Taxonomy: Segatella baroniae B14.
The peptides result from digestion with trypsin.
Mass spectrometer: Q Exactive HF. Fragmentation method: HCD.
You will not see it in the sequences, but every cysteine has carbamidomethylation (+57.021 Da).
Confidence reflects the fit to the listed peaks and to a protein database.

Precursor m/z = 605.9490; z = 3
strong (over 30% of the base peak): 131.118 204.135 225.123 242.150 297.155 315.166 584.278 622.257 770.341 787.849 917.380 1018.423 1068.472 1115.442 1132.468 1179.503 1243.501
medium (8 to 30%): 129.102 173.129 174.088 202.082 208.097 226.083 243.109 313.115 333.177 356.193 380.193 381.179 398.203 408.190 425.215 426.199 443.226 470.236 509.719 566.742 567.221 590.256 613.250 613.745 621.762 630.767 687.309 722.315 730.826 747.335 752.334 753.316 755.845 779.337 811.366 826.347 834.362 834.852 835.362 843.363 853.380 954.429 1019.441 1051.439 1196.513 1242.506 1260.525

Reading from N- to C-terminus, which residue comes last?
K (lysine).

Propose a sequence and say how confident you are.
IQNSIQNTM(+15.99)GENHEGK
Estimated confidence: very strong
Alternatives: -

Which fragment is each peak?
129.102 y1-H2O, 174.088 internal NS-CO, 202.082 internal NS, 204.135 y2, 225.123 b2-NH3, 242.150 b2, 243.109 internal QN, 315.166 y3-H2O, 333.177 y3, 356.193 b3, 425.215 b4-H2O, 426.199 b4-NH3, 443.226 b4, 470.236 y4, 509.719 y9²⁺, 566.742 y10²⁺, 584.278 y5, 621.762 y11-H2O²⁺, 622.257 y11-NH3²⁺, 630.767 y11²⁺, 687.309 y12²⁺, 722.315 y13-NH3²⁺, 730.826 y13²⁺, 752.334 y7-H2O, 753.316 y7-NH3, 755.845 y14-CH4SO²⁺, 770.341 y7, 779.337 y14-NH3²⁺, 787.849 y14²⁺, 835.362 b15²⁺, 843.363 y15-NH3²⁺, 853.380 y8-CH4SO, 917.380 y8, 954.429 y9-CH4SO, 1018.423 y9, 1068.472 y10-CH4SO, 1115.442 y10-NH3, 1132.468 y10, 1242.506 y11-H2O, 1243.501 y11-NH3, 1260.525 y11

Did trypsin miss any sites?
There are none.

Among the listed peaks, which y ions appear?
y2, y3, y4, y5, y7, y8, y9, y10, y11, y12, y13 and y14.

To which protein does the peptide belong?
Outer membrane protein beta-barrel domain-containing protein (PBR_0448, D8DUG8), residues 561 to 576.